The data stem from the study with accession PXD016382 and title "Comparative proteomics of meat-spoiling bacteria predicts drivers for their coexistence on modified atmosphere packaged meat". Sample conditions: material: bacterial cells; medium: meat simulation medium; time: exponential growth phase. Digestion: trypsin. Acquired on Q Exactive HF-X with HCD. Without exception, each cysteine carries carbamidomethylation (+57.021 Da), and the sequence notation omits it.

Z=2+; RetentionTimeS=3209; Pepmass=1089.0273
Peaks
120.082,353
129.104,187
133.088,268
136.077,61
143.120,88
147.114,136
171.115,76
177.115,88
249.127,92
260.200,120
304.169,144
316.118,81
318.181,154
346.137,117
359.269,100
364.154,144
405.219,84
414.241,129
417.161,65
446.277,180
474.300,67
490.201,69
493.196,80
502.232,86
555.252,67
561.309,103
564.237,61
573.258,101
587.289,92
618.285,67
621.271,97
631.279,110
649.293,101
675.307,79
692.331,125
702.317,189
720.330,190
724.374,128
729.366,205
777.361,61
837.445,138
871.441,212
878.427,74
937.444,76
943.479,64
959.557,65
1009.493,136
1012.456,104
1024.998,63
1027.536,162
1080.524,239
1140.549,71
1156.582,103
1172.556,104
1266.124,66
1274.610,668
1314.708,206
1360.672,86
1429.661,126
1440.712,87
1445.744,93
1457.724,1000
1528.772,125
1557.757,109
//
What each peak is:
mz,ion
147.114,y1 +K
318.181,y3 +GN
446.277,y4 +K
561.309,y5 +D
724.374,y6 +Y
871.441,y7 +F
1027.536,y9 +GV
1156.582,y10 +E
1360.672,y12 +GF
1457.724,y13 +P
729.366,y13^2
1528.772,y14 +A
937.444,y17^2 +TDE
304.169,b3 +GVF
405.219,b4 +T
649.293,b6 +DE
720.330,b7 +A
1440.712,y13-17
502.232,b5-18
631.279,b6-18
702.317,b7-18
129.104,a2
692.331,a7
1080.524,precursor-17^2
249.127,int(FT)
316.118,int(DEA)
364.154,int(FTD)
493.196,int(FTDE)
587.289,int(PGFEGV)
120.082,F immonium
136.077,Y immonium
Shortlist:
* GVFTDEAPGFEGVFYDKGNK	99%
Formula: C100H141N23O32; Monoisotopic mass: 2176.0113 Da; Precursor mass error: +13.2 ppm; Share of listed intensity explained: 57%; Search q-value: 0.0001; Protein: Isoleucine--tRNA ligase (ileS, A0AAW9KAK8); Residues: 351-370; Organism: Carnobacterium maltaromaticum; Measured neutral mass: 2176.040 Da